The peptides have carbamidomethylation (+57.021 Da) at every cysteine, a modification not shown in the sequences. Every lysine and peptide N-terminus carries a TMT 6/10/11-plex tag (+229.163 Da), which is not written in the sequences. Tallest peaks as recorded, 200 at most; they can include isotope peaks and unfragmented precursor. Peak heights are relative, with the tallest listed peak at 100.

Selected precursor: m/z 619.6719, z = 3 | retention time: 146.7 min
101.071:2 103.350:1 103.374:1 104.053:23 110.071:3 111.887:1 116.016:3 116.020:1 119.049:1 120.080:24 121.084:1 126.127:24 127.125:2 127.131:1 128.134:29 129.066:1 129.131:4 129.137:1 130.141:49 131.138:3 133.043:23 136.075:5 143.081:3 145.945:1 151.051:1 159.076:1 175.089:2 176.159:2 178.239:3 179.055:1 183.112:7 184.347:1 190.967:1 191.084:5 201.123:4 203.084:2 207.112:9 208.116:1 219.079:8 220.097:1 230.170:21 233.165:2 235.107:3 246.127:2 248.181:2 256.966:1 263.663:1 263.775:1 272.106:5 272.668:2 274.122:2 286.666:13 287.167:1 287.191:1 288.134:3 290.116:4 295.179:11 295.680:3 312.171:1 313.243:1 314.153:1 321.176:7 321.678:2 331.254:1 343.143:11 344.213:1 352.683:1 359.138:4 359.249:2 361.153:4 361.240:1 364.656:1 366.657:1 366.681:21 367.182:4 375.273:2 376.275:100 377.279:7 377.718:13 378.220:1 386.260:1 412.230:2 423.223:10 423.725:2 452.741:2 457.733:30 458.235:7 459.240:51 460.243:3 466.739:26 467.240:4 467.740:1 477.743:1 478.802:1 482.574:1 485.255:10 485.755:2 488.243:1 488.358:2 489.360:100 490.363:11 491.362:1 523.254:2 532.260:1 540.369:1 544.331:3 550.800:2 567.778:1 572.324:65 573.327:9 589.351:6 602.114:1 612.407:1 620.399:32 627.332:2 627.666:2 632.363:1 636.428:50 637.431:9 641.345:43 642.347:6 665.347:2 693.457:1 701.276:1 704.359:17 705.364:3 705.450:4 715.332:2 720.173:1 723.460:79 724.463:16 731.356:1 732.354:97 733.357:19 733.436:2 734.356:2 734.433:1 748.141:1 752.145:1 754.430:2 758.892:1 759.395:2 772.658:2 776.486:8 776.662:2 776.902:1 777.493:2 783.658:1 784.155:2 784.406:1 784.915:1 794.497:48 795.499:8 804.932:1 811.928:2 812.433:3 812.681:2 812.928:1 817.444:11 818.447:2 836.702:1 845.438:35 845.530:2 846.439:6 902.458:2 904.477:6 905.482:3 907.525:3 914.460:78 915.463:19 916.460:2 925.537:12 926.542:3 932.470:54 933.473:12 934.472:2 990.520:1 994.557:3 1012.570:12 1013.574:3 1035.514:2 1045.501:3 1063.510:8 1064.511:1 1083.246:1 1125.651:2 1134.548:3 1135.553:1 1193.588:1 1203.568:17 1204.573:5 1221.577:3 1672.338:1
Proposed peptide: GGDLCLSMASFLK [99%]
Elemental formula: C76[13C]8H139N17[15N]2O23S2; Monoisotopic mass: 1855.9942 Da; Share of listed intensity explained: 77%; Measured neutral mass: 1855.994 Da; Order not shown by the fragments: none
Fragment ions: 104.05 imm(M), 120.08 imm(F), 121.08 imm(F) isotope, 126.13 reporter ion, 127.13 reporter ion, 127.13 reporter ion, 128.13 reporter ion, 129.13 reporter ion, 129.14 reporter ion, 130.14 reporter ion, 131.14 reporter ion, 133.04 imm(C(cam)), 159.08 int(AS), 175.09 int(MA-CO), 183.11 int(LS-H2O), 191.08 int(SM-CO), 201.12 int(LS), 203.08 int(MA), 207.11 int(SF-CO), 208.12 int(SF-CO) isotope, 219.08 int(SM), 230.17 cleaved tag, 235.11 int(SF), 246.13 int(LC-CO), 272.11 int(SMA-H2O), 274.12 int(LC), 287.19 b(1)+, 290.12 int(SMA), 343.14 int(CLS-H2O), 344.21 b(2)+, 359.25 y(1)-NH3+, 361.15 int(CLS), 376.28 y(1)+, 377.28 y(1)+ isotope, 459.24 b(3)+, 460.24 b(3)+ isotope, 489.36 y(2)+, 490.36 y(2)+ isotope, 491.36 y(2)+ 2nd isotope, 544.33 a(4)+, 572.32 b(4)+, 573.33 b(4)+ isotope, 636.43 y(3)+, 637.43 y(3)+ isotope, 704.36 a(5)+, 705.36 a(5)+ isotope, 705.45 y(4)-H2O+, 723.46 y(4)+, 724.46 y(4)+ isotope, 732.35 b(5)+, 733.36 b(5)+ isotope, 734.36 b(5)+ 2nd isotope, 776.49 y(5)-H2O+, 776.90 y(12)-H2O++, 777.49 y(5)-H2O+ isotope, 794.50 y(5)+, 795.50 y(5)+ isotope, 817.44 a(6)+, 818.45 a(6)+ isotope, 845.44 b(6)+, 846.44 b(6)+ isotope, 904.48 a(7)+, 905.48 a(7)+ isotope, 907.53 y(6)-H2O+, 914.46 b(7)-H2O+, 915.46 b(7)-H2O+ isotope, 916.46 b(7)-H2O+ 2nd isotope, 925.54 y(6)+, 926.54 y(6)+ isotope, 932.47 b(7)+, 933.47 b(7)+ isotope, 934.47 b(7)+ 2nd isotope, 994.56 y(7)-H2O+, 1012.57 y(7)+, 1013.57 y(7)+ isotope, 1035.51 a(8)+, 1045.50 b(8)-H2O+, 1063.51 b(8)+, 1064.51 b(8)+ isotope, 1125.65 y(8)+, 1134.55 b(9)+, 1135.55 b(9)+ isotope, 1193.59 a(10)+, 1203.57 b(10)-H2O+, 1204.57 b(10)-H2O+ isotope, 1221.58 b(10)+

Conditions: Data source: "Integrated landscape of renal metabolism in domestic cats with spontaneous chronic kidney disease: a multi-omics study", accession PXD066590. The material is from Felis catus. Conditions of this sample: material: kidney medulla. Peptides were produced with trypsin as the protease. Instrument: Orbitrap Fusion Lumos.